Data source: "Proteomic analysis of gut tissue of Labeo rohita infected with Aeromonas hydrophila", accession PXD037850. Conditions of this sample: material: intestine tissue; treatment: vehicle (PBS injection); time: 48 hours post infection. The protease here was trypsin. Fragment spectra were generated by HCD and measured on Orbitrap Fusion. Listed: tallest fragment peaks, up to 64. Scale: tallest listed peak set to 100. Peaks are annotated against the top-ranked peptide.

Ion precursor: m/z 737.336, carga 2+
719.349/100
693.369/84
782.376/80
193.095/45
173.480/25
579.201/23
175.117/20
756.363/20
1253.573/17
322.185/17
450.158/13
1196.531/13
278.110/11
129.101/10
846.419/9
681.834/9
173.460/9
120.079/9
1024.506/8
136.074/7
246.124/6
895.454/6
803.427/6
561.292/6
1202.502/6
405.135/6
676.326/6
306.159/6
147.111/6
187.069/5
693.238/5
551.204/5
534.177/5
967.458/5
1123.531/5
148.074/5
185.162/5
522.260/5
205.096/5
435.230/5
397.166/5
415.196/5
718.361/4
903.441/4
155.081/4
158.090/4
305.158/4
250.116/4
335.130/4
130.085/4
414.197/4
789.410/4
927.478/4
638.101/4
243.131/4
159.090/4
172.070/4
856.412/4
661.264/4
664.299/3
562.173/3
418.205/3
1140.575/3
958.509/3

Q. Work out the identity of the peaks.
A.
175.117 → y1 +R
435.230 → y3 +PY
522.260 → y4 +S
782.376 → y6 +PY
895.454 → y7 +I
1024.506 → y8 +E
1196.531 → y10 +GD
1253.573 → y11 +G
278.110 → b2 +(cam)-YG
335.130 → b3 +G
450.158 → b4 +D
579.201 → b5 +E
158.090 → y1-NH3
418.205 → y3-NH3
193.095 → a1
250.116 → a2
551.204 → a5
136.074 → Y immonium

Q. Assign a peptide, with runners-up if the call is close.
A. (cam)-YGGDEIPYSPYR
Chance of being right: 85%
Other contenders: n/a

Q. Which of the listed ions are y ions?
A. y1, y3, y4, y6, y7, y8, y10 and y11.

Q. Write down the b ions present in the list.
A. b2, b3, b4 and b5.

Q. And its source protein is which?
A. Filamin-C-like isoform X1 (ROHU_008769, A0A498MEP5), residues 2140 to 2151 (not unique: other genes encoding it, 3).